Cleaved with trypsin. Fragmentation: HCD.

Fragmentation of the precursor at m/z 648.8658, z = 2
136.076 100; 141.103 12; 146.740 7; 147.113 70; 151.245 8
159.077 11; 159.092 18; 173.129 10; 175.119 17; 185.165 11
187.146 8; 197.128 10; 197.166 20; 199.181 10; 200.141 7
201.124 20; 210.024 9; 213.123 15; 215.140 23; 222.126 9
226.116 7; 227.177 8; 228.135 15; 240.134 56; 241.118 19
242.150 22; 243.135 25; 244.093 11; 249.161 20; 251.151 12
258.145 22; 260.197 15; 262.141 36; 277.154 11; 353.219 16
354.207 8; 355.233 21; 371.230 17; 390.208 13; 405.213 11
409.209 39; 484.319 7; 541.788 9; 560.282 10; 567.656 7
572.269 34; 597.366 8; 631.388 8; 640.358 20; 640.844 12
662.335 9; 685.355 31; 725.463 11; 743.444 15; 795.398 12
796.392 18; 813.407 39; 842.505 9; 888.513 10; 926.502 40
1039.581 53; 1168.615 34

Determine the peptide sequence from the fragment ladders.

Precursor neutral mass is 1295.717 Da (m/z 648.8658, charge state 2+).

y ions in order from the C-terminus, measured from water plus a proton (19.018):
y1 147.113: +128.095 = K
y2 262.141: +115.028 = D
y3 409.209: +147.068 = F
y4 572.269: +163.060 = Y
y5 685.355: +113.086 = L/I
y6 813.407: +128.052 = Q
y7 926.502: +113.095 = L/I
y8 1039.581: +113.079 = L/I
y9 1168.615: +129.034 = E
Last y ion to MH+: 128.11 = K

Reading the b ions from the N-terminus, with a proton (1.007) as the start:
b2 258.145: +257.138 = a gap that fits E + K, or R + T (order open)
b3 371.230: +113.085 = L/I
b4 484.319: +113.089 = L/I
b6 725.463: +241.144 = a gap that fits L/I + Q (order open)
b7 888.513: +163.050 = Y
Going from the last b ion to the whole peptide (MH+ minus water): 390.20 = a gap (residues unknown)

Record: peptide KEIIQLYFDK, matched; mass 1295.713 Da, calculated. The steps do not tell L from I, so the letters chosen there are not shown by the ladders.

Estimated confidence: 99%
Peak identities:
| m/z | ion |
|---|---|
| 147.113 | y1+ |
| 262.141 | y2+ |
| 409.209 | y3+ |
| 572.269 | y4+ |
| 685.355 | y5+ |
| 813.407 | y6+ |
| 926.502 | y7+ |
| 1039.581 | y8+ |
| 1168.615 | y9+ |
| 258.145 | b2+ |
| 371.230 | b3+ |
| 484.319 | b4+ |
| 725.463 | b6+ |
| 888.513 | b7+ |
| 795.398 | y6-H2O+ |
| 796.392 | y6-NH3+ |
| 240.134 | b2-H2O+ |
| 241.118 | b2-NH3+ |
| 353.219 | b3-H2O+ |
| 354.207 | b3-NH3+ |
| 640.358 | p-NH3++ |
| 199.181 | int(II-CO) |
| 215.140 | int(EI-CO) |
| 227.177 | int(II) |
| 242.150 | int(IQ) |
| 243.135 | int(EI) |
| 249.161 | int(LY-CO) |
| 277.154 | int(LY) |
| 355.233 | int(IIQ) |
| 405.213 | int(QLY) |
| 136.076 | Y immonium |